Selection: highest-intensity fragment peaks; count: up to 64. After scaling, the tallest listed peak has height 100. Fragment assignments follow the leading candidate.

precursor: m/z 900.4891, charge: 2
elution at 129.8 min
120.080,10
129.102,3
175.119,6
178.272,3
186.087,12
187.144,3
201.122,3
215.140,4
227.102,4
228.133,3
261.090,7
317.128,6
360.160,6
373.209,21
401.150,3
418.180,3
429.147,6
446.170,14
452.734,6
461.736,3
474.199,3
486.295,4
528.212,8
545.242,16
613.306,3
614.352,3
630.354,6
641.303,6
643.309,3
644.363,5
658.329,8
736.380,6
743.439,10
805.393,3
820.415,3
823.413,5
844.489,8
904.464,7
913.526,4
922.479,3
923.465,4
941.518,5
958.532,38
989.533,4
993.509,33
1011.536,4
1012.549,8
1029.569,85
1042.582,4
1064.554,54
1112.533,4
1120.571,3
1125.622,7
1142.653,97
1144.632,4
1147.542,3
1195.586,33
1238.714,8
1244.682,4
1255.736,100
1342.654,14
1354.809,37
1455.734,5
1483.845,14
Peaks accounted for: y1 +R = 175.119 | y5 = 630.354 | y6 +L = 743.439 | y7 +T = 844.489 | y8 +N = 958.532 | y9 +A = 1029.569 | y10 +I = 1142.653 | y11 +I = 1255.736 | y12 +V = 1354.809 | y13 +E = 1483.845 | b2 +AN = 186.087 | b3 +M = 317.128 | b4 +E = 446.170 | b5 +V = 545.242 | b6 +I = 658.329 | y9-NH3 = 1012.549 | y10-NH3 = 1125.622 | y11-NH3 = 1238.714 | b4-NH3 = 429.147 | b5-NH3 = 528.212 | b6-NH3 = 641.303 | internal-TL-CO = 187.144 | internal-TL = 215.140 | internal-LN = 228.133 | internal-ME = 261.090 | internal-MEV = 360.160 | internal-NMEV = 474.199
Peptide call: ANMEVIIANTLNELVR
How sure: high
Other contenders: n/a
Modified residues: none | Chemical formula: C77H134N22O25S | Theoretical neutral mass: 1798.9611 Da | Precursor mass error: +1.4 ppm | Explained intensity: 65% | Bonds covered: 11 of 15 | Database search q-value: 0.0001

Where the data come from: Sample source (organism): Staphylococcus aureus. 100 µg protein reduced (DTT), alkylated (iodoacetamide), trypsin digested, C18 cleaned; 500 ng on 50 cm PepMap C18 nanoLC, 155 min gradient; Orbitrap Fusion Lumos DDA, HCD, MS1 120k, MS2 30k. The sample was digested using trypsin. The mass spectrometer used for acquisition was Orbitrap Fusion Lumos.